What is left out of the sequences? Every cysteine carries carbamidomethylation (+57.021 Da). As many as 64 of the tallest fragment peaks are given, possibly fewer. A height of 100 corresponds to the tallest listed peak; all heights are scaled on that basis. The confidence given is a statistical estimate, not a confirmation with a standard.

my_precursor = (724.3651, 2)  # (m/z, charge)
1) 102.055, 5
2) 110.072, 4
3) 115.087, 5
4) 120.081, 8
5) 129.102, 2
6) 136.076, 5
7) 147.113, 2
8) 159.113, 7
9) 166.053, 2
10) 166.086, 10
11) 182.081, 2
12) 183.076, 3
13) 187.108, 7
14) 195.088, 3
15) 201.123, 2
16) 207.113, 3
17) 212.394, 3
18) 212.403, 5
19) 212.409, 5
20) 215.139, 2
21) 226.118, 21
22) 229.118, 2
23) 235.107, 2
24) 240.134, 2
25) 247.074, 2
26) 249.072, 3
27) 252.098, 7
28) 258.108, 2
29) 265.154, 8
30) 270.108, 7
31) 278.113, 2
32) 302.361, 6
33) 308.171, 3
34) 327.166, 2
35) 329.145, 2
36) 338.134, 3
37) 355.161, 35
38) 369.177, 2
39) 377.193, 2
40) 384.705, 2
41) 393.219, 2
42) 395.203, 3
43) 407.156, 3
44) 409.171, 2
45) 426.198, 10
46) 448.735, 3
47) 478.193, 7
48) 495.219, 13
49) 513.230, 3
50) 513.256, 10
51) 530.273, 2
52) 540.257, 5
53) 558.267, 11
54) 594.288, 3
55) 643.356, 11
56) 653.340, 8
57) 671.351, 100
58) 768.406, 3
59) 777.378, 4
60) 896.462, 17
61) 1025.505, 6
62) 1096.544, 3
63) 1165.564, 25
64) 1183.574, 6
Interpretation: HGISYLPQEASVF, 0.99
Modified residues: none; Precursor mass error: +0.9 ppm; Explained intensity: 77%; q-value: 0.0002; Cleavage: one end was not made by the enzyme; Order taken from the database: H1-G2
Fragment annotation:
mz,ion
671.351,b6
355.161,int(PQE)
1165.564,b11-H2O
226.118,int(PQ)
896.462,b8
643.356,a6
558.267,b5
426.198,int(PQEA)
166.086,y1
513.256,b9^2
265.154,y2
653.340,b6-H2O
120.081,immonium F
159.113,int(SV-CO)
187.108,int(SV)
1183.574,b11
1025.505,b9
102.055,immonium E
136.076,immonium Y
540.257,b5-H2O
777.378,y7
110.072,immonium H
513.230,int(PQEAS)
195.088,b2
1096.544,b10
448.735,b8^2
308.171,b3
768.406,b7
395.203,b4
258.108,int(QE)
329.145,int(QEA)
530.273,a5
377.193,b4-H2O
201.123,int(IS)
384.705,b7^2

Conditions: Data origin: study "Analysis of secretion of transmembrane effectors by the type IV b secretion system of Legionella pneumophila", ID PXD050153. The origin of the sample is Legionella pneumophila. Digestion enzyme: trypsin. Acquisition: HCD on Q Exactive.